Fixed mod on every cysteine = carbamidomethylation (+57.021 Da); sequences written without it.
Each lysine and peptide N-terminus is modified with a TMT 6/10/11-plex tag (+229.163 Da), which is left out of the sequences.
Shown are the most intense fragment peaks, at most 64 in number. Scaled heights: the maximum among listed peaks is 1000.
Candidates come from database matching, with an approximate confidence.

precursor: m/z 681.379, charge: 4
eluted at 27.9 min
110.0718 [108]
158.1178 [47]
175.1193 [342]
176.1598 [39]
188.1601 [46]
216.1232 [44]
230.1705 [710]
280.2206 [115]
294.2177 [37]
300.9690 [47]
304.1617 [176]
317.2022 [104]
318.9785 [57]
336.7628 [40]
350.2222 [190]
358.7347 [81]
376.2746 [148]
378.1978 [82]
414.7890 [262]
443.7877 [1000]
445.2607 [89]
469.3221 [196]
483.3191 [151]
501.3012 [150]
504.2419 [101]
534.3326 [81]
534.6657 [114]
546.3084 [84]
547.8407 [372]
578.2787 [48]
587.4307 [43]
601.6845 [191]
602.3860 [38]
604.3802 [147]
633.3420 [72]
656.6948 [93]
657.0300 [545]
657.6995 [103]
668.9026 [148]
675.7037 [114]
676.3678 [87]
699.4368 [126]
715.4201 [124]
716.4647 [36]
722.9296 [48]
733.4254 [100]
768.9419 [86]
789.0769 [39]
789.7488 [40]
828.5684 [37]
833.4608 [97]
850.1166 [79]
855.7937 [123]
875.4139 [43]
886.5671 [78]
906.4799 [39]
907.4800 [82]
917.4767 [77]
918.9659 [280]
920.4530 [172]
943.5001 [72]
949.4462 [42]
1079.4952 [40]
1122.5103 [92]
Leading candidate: SQTSTADSDLKEDGIPSRK
Posterior probability: 0.99
PTMs: only the fixed ones | Calculated mass: 2721.4753 Da | Cleavages seen: 10 of 18 | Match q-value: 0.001 | Protein's organism: Mus musculus | Neutral mass: 2721.487 Da | Stretches of unproven order: T5-D7, S8-D9, L10-E12, G14-I15, P16-R18
Fragment annotation: y6^2+ 443.7877, intact tag 230.1705, b13^2+ 918.9659, y12^3+ 601.6845, y4-17^2+ 350.2222, b7 920.4530, y7^2+ 501.3012, y1 376.2746, y4-17 699.4368, int. DLKE 715.4201, y10^3+ 13C 534.6657, b1 317.2022, b9 1122.5103, b2 445.2607, b3 546.3084, y10^3+ 534.3326, y4^2+ 358.7347, y6 886.5671, b4 633.3420, y3-17 602.3860, y4 716.4647

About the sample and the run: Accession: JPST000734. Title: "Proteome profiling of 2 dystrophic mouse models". Sample organism: Mus musculus. Conditions of this sample: strain: C57BL/6 background; material: tibialis anterior muscle; health: mixed: healthy and Duchenne muscular dystrophy models; time: 80 weeks of age; multiplexed genotypes: wild type, mdx, mdx52 (3 mice each); fraction: IEF fraction 69. Protease: trypsin. Note that the data were acquired on Q Exactive with HCD fragmentation.